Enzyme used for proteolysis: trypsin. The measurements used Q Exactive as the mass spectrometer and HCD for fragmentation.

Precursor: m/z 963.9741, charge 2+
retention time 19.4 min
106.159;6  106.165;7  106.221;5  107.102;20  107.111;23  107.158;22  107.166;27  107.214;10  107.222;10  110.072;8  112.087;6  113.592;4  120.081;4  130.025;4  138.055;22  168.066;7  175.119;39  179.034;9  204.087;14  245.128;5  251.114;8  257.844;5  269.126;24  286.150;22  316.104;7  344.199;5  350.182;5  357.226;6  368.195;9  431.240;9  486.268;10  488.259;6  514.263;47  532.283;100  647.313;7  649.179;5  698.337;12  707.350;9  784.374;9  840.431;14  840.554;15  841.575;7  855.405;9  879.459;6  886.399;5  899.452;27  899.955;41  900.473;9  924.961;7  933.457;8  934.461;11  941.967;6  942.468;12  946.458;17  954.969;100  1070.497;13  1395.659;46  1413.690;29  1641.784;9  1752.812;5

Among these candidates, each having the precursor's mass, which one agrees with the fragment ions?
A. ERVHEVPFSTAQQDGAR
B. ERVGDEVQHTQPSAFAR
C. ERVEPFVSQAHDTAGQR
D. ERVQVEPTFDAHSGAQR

Selected: C, ERVEPFVSQAHDTAGQR.

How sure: 0.99
Matched peaks: 175.119 -> y1; 431.240 -> y4; 532.283 -> y5; 647.313 -> y6; 784.374 -> y7; 855.405 -> y8; 1070.497 -> y10; 1413.690 -> y13; 707.350 -> y13^2+; 1641.784 -> y15; 899.452 -> y16^2+; 286.150 -> b2; 514.263 -> b4; 1395.659 -> b12; 698.337 -> b12^2+; 1752.812 -> b16; 269.126 -> b2-NH3; 368.195 -> b3-NH3; 840.431 -> b7-NH3; 357.226 -> a3; 486.268 -> a4; 954.969 -> precursor-H2O^2+; 245.128 -> int(PF); 344.199 -> int(PFV); 110.072 -> immonium H; 112.087 -> immonium R-NH3; 120.081 -> immonium F; 899.955 -> y16^2+ M+1